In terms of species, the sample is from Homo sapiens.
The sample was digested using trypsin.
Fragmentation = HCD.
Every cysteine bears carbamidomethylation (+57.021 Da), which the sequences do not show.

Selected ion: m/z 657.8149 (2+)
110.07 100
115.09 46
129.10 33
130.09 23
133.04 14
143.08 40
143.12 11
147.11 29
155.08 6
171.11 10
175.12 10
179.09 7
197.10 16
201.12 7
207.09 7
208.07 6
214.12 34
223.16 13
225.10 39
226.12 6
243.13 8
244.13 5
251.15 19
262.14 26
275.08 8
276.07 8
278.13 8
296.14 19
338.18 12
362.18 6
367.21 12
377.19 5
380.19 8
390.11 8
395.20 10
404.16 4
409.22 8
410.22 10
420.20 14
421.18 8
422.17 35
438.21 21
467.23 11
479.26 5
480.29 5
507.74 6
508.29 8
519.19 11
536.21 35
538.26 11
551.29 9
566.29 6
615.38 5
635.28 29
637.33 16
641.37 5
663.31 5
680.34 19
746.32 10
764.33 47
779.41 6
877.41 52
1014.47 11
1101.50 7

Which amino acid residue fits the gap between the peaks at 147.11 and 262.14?
Here the gap is 115.03, a match for aspartate (D) with its residue mass of 115.03.

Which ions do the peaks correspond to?
147.11: y1 +K
262.14: y2 +D
422.17: y3 +C
536.21: y4 +N
635.28: y5 +V
764.33: y6 +E
877.41: y7 +L
1014.47: y8 +H
507.74: y8(2+)
1101.50: y9 +S
143.08: b1 +[+43.0058]-V
214.12: b2 +A
438.21: b4 +SH
551.29: b5 +L
680.34: b6 +E
779.41: b7 +V
129.10: y1-18
130.09: y1-17
244.13: y2-18
404.16: y3-18
519.19: y4-17
746.32: y6-18
420.20: b4-18
115.09: a1
410.22: a4
197.10: int. SH-28
207.09: int. SH-18
223.16: int. HL-28
225.10: int. SH
243.13: int. LE
251.15: int. HL
275.08: int. NC
276.07: int. CD
278.13: int. ASH-18
296.14: int. ASH
338.18: int. SHL
362.18: int. HLE-18
380.19: int. HLE
390.11: int. NCD
409.22: int. ASHL
467.23: int. SHLE
479.26: int. HLEV
110.07: immonium H
133.04: immonium C(cam)

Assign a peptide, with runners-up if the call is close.
[+43.0058]-VASHLEVNCDK
Probability: 0.99